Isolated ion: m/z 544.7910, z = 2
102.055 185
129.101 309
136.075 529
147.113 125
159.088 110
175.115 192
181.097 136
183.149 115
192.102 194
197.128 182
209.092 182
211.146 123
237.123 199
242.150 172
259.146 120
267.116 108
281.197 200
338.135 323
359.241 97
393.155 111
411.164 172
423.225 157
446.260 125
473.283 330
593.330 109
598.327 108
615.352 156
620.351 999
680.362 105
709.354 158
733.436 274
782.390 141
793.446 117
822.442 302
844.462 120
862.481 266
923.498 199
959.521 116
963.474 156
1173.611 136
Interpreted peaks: 359.241 y3, 473.283 y4, 620.351 y5, 733.436 y6, 862.481 y7, 844.462 y7-H2O, 423.225 y7-NH3++, 209.092 b2-H2O, 338.135 b3-H2O, 102.055 a1
Proposed sequence: EPEIFNAIR
Est. probability: 99%
PTMs: none
Calculated monoisotopic mass: 1087.5662 Da
Cleavages seen: 5 of 8
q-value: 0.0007
Precursor neutral mass: 1087.567 Da
Probable co-eluting peptide: M(ox)FLSFPTTK (2+, m/z 544.28): 147.113 y1, 446.260 y4, 593.330 y5, 680.362 y6, 793.446 y7

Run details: Peptides were produced with trypsin as the protease.